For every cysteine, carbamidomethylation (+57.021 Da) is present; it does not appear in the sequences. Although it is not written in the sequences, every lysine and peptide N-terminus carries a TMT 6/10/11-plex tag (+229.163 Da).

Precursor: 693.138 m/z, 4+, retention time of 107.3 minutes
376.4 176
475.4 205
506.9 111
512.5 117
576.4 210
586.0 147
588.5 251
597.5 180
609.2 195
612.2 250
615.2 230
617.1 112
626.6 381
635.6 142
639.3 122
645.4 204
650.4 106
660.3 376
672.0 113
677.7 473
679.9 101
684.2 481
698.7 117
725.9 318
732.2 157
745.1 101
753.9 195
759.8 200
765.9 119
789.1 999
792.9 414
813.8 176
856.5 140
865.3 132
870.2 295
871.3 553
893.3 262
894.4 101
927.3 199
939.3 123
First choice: TPALISDYKEYHTDTTVK
Estimated probability: 0.99
Could also be: none
Modified residues: only the fixed ones | Calculated monoisotopic mass: 2768.5205 Da | Protein match: DNA topoisomerase 2-beta (TOP2B, Q02880)
Fragment ions: {"y1": 376.4, "y2": 475.4, "y3": 576.4, "y8^2": 597.5, "b12^3": 626.6, "b13^3": 660.3, "y4": 677.7, "b14^3": 698.7, "b10^2": 789.1, "b12^2": 939.3}

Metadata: In terms of species, the sample is from Homo sapiens. Conditions of this sample: run type: fraction series; material: hiPSC-derived pancreatic endocrine cells and adult pancreatic islets (mixed in TMT pool); extract: basic pH reversed-phase peptide fraction. The sample was digested using trypsin. Acquisition details: instrument Orbitrap Fusion, fragmentation CID. MS2 resolution: low (0.5 m/z tolerance).